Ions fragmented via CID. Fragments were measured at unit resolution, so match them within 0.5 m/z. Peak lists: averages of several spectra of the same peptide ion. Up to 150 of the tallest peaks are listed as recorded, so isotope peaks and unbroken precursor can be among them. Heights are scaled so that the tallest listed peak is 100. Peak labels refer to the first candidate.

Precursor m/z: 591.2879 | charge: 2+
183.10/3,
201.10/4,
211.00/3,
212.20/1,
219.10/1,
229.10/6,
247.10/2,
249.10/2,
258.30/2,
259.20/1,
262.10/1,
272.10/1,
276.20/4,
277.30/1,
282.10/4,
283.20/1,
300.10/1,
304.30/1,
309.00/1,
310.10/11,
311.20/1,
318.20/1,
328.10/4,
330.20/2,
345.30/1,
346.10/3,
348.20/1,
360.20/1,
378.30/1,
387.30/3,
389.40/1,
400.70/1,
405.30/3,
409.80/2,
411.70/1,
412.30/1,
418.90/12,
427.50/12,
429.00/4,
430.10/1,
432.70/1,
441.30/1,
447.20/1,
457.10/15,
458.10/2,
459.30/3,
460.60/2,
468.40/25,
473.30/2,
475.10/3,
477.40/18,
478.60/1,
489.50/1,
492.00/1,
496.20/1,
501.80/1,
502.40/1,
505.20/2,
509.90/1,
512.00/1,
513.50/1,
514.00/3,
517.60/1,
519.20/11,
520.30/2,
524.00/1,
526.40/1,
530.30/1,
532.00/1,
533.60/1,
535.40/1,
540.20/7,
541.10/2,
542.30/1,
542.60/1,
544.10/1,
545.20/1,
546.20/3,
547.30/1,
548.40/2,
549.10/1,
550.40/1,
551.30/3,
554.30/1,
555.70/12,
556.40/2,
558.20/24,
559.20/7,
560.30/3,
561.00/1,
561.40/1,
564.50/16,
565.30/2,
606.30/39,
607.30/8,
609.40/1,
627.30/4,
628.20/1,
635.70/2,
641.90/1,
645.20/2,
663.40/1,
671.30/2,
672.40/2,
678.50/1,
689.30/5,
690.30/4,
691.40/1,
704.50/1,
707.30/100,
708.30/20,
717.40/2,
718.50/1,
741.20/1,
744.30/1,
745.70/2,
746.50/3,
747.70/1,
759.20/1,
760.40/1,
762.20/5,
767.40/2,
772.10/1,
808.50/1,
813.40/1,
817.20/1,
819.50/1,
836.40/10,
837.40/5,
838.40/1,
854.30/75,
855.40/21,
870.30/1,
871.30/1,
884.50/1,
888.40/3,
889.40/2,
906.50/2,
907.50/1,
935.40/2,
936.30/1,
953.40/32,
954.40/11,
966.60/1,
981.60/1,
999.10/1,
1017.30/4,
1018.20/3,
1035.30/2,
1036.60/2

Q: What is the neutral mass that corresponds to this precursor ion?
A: The m/z less the proton mass (1.00728), all multiplied by 2, is 1180.561 Da.

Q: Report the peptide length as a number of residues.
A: It contains 10 residues.

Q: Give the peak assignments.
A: {"201.10": "a2", "211.00": "b2-H2O", "229.10": "b2", "276.20": "y2", "310.10": "b3-H2O", "328.10": "b3", "405.30": "y3", "418.90": "y7-H2O²⁺", "457.10": "b4-H2O", "458.10": "b4-H2O isotope", "468.40": "y8-H2O²⁺", "475.10": "b4", "477.40": "y8²⁺", "519.20": "y4", "520.30": "y4 isotope", "558.20": "b5-H2O", "559.20": "b5-H2O isotope", "606.30": "y5", "607.30": "y5 isotope", "645.20": "b6-H2O", "689.30": "y6-H2O", "707.30": "y6", "708.30": "y6 isotope", "836.40": "y7-H2O", "854.30": "y7", "855.40": "y7 isotope", "888.40": "b8-H2O", "935.40": "y8-H2O", "936.30": "y8-H2O isotope", "953.40": "y8", "954.40": "y8 isotope"}

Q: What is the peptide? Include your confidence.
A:
1) EVVFTSNEEK, 99%